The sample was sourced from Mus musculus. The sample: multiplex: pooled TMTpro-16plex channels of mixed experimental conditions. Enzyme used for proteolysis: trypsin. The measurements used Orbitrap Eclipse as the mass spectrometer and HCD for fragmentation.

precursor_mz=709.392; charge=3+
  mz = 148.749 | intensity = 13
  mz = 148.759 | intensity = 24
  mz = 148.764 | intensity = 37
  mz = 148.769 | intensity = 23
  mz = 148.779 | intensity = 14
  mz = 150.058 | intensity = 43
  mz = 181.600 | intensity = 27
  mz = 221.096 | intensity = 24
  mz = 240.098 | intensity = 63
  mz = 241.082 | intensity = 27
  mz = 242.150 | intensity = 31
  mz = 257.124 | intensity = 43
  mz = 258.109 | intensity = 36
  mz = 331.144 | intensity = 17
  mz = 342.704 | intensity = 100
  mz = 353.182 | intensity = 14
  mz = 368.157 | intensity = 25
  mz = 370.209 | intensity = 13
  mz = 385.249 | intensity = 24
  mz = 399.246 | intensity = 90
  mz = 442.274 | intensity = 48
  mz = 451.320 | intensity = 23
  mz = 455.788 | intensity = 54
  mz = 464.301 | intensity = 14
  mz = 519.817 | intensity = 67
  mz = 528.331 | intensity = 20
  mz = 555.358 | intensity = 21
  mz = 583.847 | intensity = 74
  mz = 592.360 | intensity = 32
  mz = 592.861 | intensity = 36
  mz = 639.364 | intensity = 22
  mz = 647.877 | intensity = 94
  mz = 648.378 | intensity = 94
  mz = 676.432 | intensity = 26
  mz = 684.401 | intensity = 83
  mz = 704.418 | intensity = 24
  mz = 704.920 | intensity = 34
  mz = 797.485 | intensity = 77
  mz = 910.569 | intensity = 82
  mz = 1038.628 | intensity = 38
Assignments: y1 = 150.058, y2 = 221.096, int. QE-H2O = 240.098, int. LQ = 242.150, int. QQ = 257.124, int. QE = 258.109, y3-H2O = 331.144, b3++ = 342.704, int. LQQ = 370.209, b4++ = 399.246, b1 = 442.274, b5++ = 455.788, b6++ = 519.817, b2 = 555.358, b7++ = 583.847, b8-NH3++ = 639.364, b8++ = 647.877, b8++ M+1 = 648.378, b3 = 684.401, b9++ = 704.418, b9++ M+1 = 704.920, b4 = 797.485, b5 = 910.569, b6 = 1038.628
Peptide: [+304.2071]-HLEILQQQLLQEQAM
Match confidence: near certain
Formula: C87[13C]7H157N23[15N]2O28S
Monoisotopic mass: 2125.1526 Da
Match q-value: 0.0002
Measured neutral mass: 2125.154 Da
Cleavage: one end was not made by the enzyme